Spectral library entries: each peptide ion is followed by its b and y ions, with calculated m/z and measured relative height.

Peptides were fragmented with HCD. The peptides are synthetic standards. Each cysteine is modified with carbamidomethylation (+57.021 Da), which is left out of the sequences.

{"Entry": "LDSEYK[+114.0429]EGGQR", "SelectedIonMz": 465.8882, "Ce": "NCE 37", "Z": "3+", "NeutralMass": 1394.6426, "masses": [175.119,229.118,303.178,316.150,360.199,394.704,417.220,445.193,476.236,546.263,788.401,951.464,1080.507], "heights": [14,18,3,3,11,5,87,2,6,100,28,19,3], "ion": ["y1","b2","y2","b3","y3","y6^2","y4","b4","y7^2","y5","y6","y7","y8"]}

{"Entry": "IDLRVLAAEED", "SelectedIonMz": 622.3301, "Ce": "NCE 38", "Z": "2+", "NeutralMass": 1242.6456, "masses": [134.045,229.118,263.087,391.250,498.303,597.372,710.456,781.493,852.530,981.573,1015.542,1110.615,1130.569], "heights": [100,19,26,5,40,21,49,91,93,93,7,5,9], "ion": ["y1","b2","y2","b7^2","b4","b5","b6","b7","b8","b9","y9","b10","y10"]}

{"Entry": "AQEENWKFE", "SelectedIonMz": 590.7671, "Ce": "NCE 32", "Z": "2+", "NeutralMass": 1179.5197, "masses": [148.060,200.103,295.129,329.146,423.224,458.188,491.219,572.231,609.303,723.346,758.310,852.389,886.405,981.431,1033.474], "heights": [34,100,49,18,62,4,3,5,23,18,10,22,4,62,5], "ion": ["y1","b2","y2","b3","y3","b4","y7^2","b5","y4","y5","b6","y6","b7","y7","b8"]}

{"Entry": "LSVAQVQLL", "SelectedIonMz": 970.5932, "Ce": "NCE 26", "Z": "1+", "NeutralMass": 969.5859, "masses": [132.102,201.123,245.186,300.192,371.229,373.245,472.313,499.287,598.356,600.372,671.409,726.414,770.477,839.499,857.509], "heights": [3,2,2,10,19,15,13,66,100,19,14,87,6,94,2], "ion": ["y1","b2","y2","b3","b4","y3","y4","b5","b6","y5","y6","b7","y7","b8","y8"]}

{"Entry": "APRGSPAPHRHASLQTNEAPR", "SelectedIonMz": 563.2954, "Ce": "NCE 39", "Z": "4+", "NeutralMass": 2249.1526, "masses": [136.589,169.097,175.119,272.172,283.656,319.174,325.198,343.209,367.701,388.876,412.555,436.230,441.566,469.252,472.251,479.260,514.281,521.947,538.613,566.305,582.810,586.294,593.643,618.329,637.342,661.845,687.342,718.387,758.890,782.416,807.416,815.401,871.453,928.485,1015.517,1223.613], "heights": [1,2,27,47,30,8,8,70,2,15,23,9,53,48,46,13,28,17,2,8,32,65,2,18,75,51,100,48,5,28,16,25,2,6,3,3], "ion": ["y2^2","b2","y1","y2","b6^2","b7^2","b3","y3","b8^2","b11^3","b12^3","b9^2","b13^3","b5","y4","b14^3","b10^2","b15^3","y14^3","b6","b11^2","y5","b17^3","b12^2","b7","b13^2","y6","b14^2","y13^2","b15^2","y14^2","y7","b9","y8","y9","y11"]}

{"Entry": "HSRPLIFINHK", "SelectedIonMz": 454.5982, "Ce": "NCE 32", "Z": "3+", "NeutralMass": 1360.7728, "masses": [147.113,191.103,225.098,284.172,296.172,352.714,381.199,398.215,426.248,482.790,511.299,539.811,569.348,591.336,608.341,612.864,658.367,704.420,771.451,851.489,964.573,981.588,1078.616], "heights": [100,9,11,31,48,48,28,22,93,44,15,50,4,43,19,44,30,52,9,65,28,7,54], "ion": ["y1","b3^2","b2","y2","b5^2","b6^2","b3","y3","b7^2","b8^2","y4","b9^2","y9^2","b5","b10^2","y10^2","y5","b6","y6","b7","b8","y8","b9"]}

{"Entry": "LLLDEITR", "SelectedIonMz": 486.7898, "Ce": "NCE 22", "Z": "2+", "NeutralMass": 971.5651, "masses": [175.119,227.175,276.167,340.259,373.706,389.251,430.248,455.286,518.293,584.329,633.320,746.404,859.488], "heights": [2,80,4,8,12,4,6,3,9,1,30,100,9], "ion": ["y1","b2","y2","b3","y6^2","y3","y7^2","b4","y4","b5","y5","y6","y7"]}

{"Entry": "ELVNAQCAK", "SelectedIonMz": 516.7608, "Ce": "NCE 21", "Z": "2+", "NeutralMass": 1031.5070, "masses": [147.113,218.150,243.134,342.202,346.163,378.181,395.697,452.239,456.245,506.239,527.282,577.276,691.319,790.388], "heights": [12,8,53,14,13,23,50,5,3,38,4,41,100,50], "ion": ["y1","y2","b2","b3","y6^2","y3","y7^2","y8^2","b4","y4","b5","y5","y6","y7"]}

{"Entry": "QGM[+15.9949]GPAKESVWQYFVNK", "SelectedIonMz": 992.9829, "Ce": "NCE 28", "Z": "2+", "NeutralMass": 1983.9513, "masses": [147.113,186.087,261.156,333.123,360.224,390.144,507.293,658.309,670.356,686.329,739.840,798.414,813.375,815.372,826.925,862.909,900.443,902.404,919.930,928.954,1001.472,1083.562,1170.594,1187.551,1299.637,1315.610,1427.732,1478.673,1652.843,1724.810], "heights": [11,3,100,14,49,3,54,20,46,3,34,31,17,9,17,11,17,9,9,14,14,6,29,11,29,9,3,9,3,3], "ion": ["y1","b2","y2","b3","y3","b4","y4","b12^2","y5","b7","b13^2","y6","b14^2","b8","y14^2","b15^2","y15^2","b9","b16^2","y16^2","b10","y8","y9","b11","y10","b12","y11","b13","y14","b15"]}

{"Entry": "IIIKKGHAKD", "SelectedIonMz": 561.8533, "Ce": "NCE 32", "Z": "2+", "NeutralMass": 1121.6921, "masses": [227.175,262.140,333.177,392.227,448.769,495.335,505.311,527.257,655.352,783.447,861.567,896.531], "heights": [56,15,15,11,51,30,23,22,40,45,13,100], "ion": ["b2","y2","y3","y7^2","y8^2","b9^2","y9^2","y5","y6","y7","b8","y8"]}

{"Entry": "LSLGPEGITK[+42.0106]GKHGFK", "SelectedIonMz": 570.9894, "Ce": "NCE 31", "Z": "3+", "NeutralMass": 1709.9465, "masses": [147.113,201.123,294.181,351.203,371.229,488.262,557.822,622.343,670.870,673.378,699.380,755.922,799.438,843.484,944.531,1057.615,1114.637,1243.679], "heights": [2,17,2,8,1,9,15,8,57,12,100,43,44,7,21,4,10,1], "ion": ["y1","b2","y2","y3","b4","y4","y10^2","y11^2","y12^2","y6","y13^2","y14^2","y15^2","y7","y8","y9","y10","y11"]}

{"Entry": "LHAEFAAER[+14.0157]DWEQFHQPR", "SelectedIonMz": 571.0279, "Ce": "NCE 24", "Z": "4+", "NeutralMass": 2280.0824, "masses": [251.150,269.148,272.172,322.187,400.230,406.712,537.289,564.273,577.783,610.961,627.960,653.975,670.647,670.823,677.654,684.358,723.340,735.344,799.373,842.403,915.937], "heights": [23,2,2,2,3,2,5,5,2,5,2,11,2,2,100,2,4,4,4,2,4], "ion": ["b2","y4^2","y2","b3","y3","y6^2","y4","y8^2","b10^2","y14^3","b15^3","y15^3","b16^3","b11^2","y16^3","y5","y17^3","b12^2","b13^2","y13^2","y14^2"]}